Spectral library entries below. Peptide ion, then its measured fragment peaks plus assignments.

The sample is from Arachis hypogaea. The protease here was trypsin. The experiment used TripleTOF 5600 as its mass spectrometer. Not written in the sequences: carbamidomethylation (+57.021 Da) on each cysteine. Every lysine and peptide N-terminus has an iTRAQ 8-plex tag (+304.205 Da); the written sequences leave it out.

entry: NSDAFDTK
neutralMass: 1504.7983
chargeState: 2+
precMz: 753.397
mz_values: [141.102, 143.105, 145.109, 147.110, 161.113, 163.110, 201.182, 203.187, 219.191, 221.199, 305.207, 323.227, 334.176, 404.271, 419.256, 420.243, 423.171, 449.201, 451.317, 506.281, 552.356, 621.306, 621.351, 664.351, 667.380, 675.312, 687.319, 692.345, 814.474, 839.409, 885.498, 887.391, 954.407, 954.426, 954.448, 955.468, 1001.543, 1037.493, 1055.468, 1073.506, 1166.601, 1183.570, 1184.618, 1200.568, 1201.577, 1201.602, 1201.649, 1287.629, 1345.681, 1346.728, 1357.690, 1359.692, 1361.707, 1362.686, 1365.716, 1487.779, 1505.818]
intensity_values: [5, 5, 7, 4, 4, 4, 14, 7, 14, 5, 4, 2, 2, 2, 8, 3, 2, 2, 6, 6, 20, 14, 3, 2, 5, 2, 3, 5, 2, 4, 7, 2, 4, 5, 12, 5, 2, 2, 4, 5, 3, 6, 4, 3, 18, 7, 9, 6, 5, 5, 2, 2, 4, 3, 3, 8, 100]
ann: [null, null, null, null, null, null, null, null, null, null, null, null, null, null, "b1", null, null, null, "y1", "b2", "y2", "b3", null, "a4", "y3", "b4-17", null, "b4", "y4", "b5", "y5", null, null, null, "b6", null, null, "b7-18", "b7", null, null, null, null, null, null, null, null, null, null, null, null, null, null, null, null, null, null]
Confidence: near certain, 99%

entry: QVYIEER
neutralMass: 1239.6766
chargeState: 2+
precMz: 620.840
mz_values: [110.074, 136.076, 141.092, 143.104, 145.098, 158.093, 159.104, 163.108, 175.120, 201.182, 203.185, 219.194, 221.193, 304.163, 305.204, 305.225, 323.212, 392.236, 404.273, 406.250, 433.207, 433.265, 451.317, 521.285, 529.273, 532.318, 532.355, 546.276, 549.353, 590.327, 667.400, 695.393, 709.318, 709.351, 709.377, 736.387, 808.421, 808.478, 818.420, 865.388, 865.432, 866.412, 918.465, 919.473, 920.448, 936.434, 936.460, 936.487, 936.521, 937.537, 1022.473, 1047.508, 1066.573, 1094.552, 1096.589, 1098.566, 1098.615, 1100.595, 1221.632, 1223.628, 1240.714, 1240.813, 1241.651, 1437.707]
intensity_values: [8, 9, 9, 18, 11, 10, 8, 12, 32, 35, 13, 21, 8, 28, 7, 7, 7, 9, 7, 8, 10, 39, 20, 10, 6, 8, 11, 11, 6, 8, 6, 17, 9, 17, 13, 11, 21, 15, 7, 7, 8, 11, 7, 11, 12, 10, 35, 42, 11, 18, 8, 17, 7, 9, 22, 12, 12, 8, 9, 11, 100, 12, 46, 6]
ann: [null, "Imm-Y", null, null, null, "y1-17", null, null, "y1", null, null, null, null, "y2", null, null, null, null, null, null, "y3", "b1", null, null, null, null, null, null, null, null, "a3", "b3", null, "y5", null, null, "y6", "b4", null, null, null, null, null, null, null, null, null, null, null, "b5", null, null, "b6", null, null, null, null, null, null, null, null, null, null, null]
Confidence: near certain, 99%

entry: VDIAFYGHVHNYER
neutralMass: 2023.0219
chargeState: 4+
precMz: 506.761
mz_values: [110.073, 136.077, 141.098, 143.104, 145.106, 147.108, 153.109, 159.105, 166.062, 167.094, 172.126, 175.120, 191.120, 195.085, 195.095, 201.124, 201.186, 203.187, 209.141, 219.189, 219.200, 237.131, 237.142, 249.163, 252.109, 304.227, 305.209, 305.227, 323.228, 348.255, 358.149, 376.234, 376.251, 392.252, 397.169, 404.261, 404.280, 418.295, 451.323, 457.221, 467.238, 489.341, 490.313, 519.287, 519.305, 519.325, 551.284, 564.237, 575.866, 581.278, 619.355, 624.406, 632.372, 632.407, 697.339, 703.443, 718.331, 817.394, 851.451, 953.470, 1011.467, 1011.489, 1174.530, 1174.535]
intensity_values: [76, 100, 30, 23, 21, 16, 47, 31, 15, 19, 89, 53, 16, 19, 15, 21, 51, 15, 19, 19, 28, 17, 16, 16, 17, 20, 16, 11, 25, 11, 20, 18, 62, 10, 12, 12, 36, 11, 37, 11, 11, 24, 10, 41, 72, 48, 11, 13, 11, 25, 16, 10, 18, 12, 10, 11, 60, 37, 10, 19, 15, 17, 13, 11]
ann: ["Imm-H", "Imm-Y", null, null, null, null, null, null, null, null, null, "y1", null, null, null, null, null, null, null, null, null, null, null, null, null, null, null, null, null, null, "internal-YGH", null, null, null, null, null, "b1", null, null, "internal-YGHV", null, null, null, null, "b2", null, null, "y4-17", null, "y4", null, null, null, null, null, null, "y5", "y6", null, null, "y8", null, null, "y9"]
Confidence: near certain, 99%